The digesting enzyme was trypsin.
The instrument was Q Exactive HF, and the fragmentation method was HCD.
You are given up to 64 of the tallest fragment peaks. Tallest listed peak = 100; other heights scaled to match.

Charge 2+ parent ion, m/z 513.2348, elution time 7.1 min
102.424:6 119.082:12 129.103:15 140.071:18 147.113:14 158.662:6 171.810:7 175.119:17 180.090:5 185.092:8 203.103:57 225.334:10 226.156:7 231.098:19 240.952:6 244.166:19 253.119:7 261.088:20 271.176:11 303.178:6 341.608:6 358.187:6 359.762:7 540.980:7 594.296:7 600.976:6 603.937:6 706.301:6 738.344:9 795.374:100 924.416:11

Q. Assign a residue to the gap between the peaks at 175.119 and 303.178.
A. Delta = 128.059; match: glutamine (Q) (residue mass 128.059).

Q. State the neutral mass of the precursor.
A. 1024.455 Da, calculated as (m/z − 1.00728) × 2.

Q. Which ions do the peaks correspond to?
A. y1 +R 175.119, y2 +Q 303.178, y4 +YQ 594.296, y7 +GGS 795.374, y8 +E 924.416, b2 +TE 231.098, a2 203.103

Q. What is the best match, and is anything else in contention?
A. TEGGSYQQR (0.99)

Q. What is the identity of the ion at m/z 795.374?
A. mz=795.374; ion=y7; description=the last 7 residues (GGSYQQR), charge 1+